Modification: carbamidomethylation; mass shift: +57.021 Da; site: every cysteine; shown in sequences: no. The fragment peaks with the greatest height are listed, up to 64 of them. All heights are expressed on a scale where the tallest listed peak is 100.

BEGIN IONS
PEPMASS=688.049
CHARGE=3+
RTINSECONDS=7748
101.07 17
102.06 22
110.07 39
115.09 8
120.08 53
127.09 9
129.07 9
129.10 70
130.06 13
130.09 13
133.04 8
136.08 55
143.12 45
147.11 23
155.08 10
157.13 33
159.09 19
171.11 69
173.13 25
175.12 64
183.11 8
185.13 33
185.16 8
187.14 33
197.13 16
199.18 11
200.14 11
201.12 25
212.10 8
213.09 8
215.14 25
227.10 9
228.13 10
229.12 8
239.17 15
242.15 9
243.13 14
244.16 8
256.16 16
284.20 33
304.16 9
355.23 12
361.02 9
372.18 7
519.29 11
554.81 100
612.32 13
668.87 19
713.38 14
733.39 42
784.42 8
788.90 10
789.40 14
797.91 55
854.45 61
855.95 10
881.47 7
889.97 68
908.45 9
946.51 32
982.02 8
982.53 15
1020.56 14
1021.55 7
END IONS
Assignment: VALALEELDAPRAPAAGLER 0.99
Mods: none
Calculated monoisotopic mass: 2061.1219 Da
Cleavages seen: 12 of 19
Taxon: Homo sapiens
Residues whose order the peaks leave open: P11-L18
Fragment ions: internal-AG-CO = 101.07 | Imm-E = 102.06 | internal-AG = 129.07 | a2 = 143.12 | internal-AL-CO = 157.13 | b2 = 171.11 | y1 = 175.12 | internal-AL = 185.13 | internal-LD-CO = 201.12 | internal-LE-CO = 215.14 | internal-LD = 229.12 | internal-AGL = 242.15 | internal-LE = 243.13 | internal-ALA = 256.16 | b3 = 284.20 | y2 = 304.16 | b4 = 355.23 | internal-LEE = 372.18 | y10(2+) = 519.29 | y11(2+) = 554.81 | y12(2+) = 612.32 | y13(2+) = 668.87 | y14(2+) = 733.39 | y15-H2O(2+) = 788.90 | y15-NH3(2+) = 789.40 | y15(2+) = 797.91 | y16(2+) = 854.45 | y17-NH3(2+) = 881.47 | y17(2+) = 889.97 | y18(2+) = 946.51 | y19(2+) = 982.02 | y10-NH3 = 1020.56

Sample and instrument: The material is from Homo sapiens. Cytoplasmic protein fraction of PBMCs, tryptic digestion, shotgun LC-MS/MS on a Q Exactive. Conditions of this sample: material: peripheral blood mononuclear cells; treatment: inflammatory stimulation; extract: cytoplasmic protein fraction; method: Q Exactive, shotgun LC-MS/MS. The digest was prepared with trypsin. Fragmentation: HCD.